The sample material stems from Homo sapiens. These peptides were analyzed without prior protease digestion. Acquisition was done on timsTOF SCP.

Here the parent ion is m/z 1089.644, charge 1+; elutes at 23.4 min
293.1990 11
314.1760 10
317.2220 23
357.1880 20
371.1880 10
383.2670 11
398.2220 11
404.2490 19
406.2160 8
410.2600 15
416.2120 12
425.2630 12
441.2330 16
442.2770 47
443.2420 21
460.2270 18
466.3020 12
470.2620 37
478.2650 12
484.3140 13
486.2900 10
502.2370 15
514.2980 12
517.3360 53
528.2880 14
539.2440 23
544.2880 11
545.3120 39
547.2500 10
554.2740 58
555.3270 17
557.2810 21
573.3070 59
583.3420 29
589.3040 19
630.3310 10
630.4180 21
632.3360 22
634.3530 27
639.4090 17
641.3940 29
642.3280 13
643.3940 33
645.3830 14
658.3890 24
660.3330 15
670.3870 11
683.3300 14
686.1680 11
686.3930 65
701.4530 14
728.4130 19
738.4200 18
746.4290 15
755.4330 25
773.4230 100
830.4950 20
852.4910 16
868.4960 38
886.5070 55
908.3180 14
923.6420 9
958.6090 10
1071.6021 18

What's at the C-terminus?
Lysine [K].

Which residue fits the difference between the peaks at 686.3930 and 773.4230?
The gap is 87.0300, which matches serine (S), residue mass 87.0320.

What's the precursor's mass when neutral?
(m/z − 1.00728) × 1 = 1088.637 Da.

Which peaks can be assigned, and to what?
y3 = 317.2220, y4 = 404.2490, y5 = 517.3360, y6 = 630.4180, y7 = 701.4530, y8 = 830.4950, y9 = 958.6090, b4 = 460.2270, b5 = 573.3070, b6 = 686.3930, b7 = 773.4230, b8 = 886.5070, b8-18 = 868.4960, a5 = 545.3120, a6 = 658.3890, precursor-18 = 1071.6021, int EAL = 314.1760

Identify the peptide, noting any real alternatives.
{"MKEALLSIGK": "99%"}

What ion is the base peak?
At m/z 773.4230 the ion is b7, which denotes the first 7 residues (MKEALLS), charge 1+.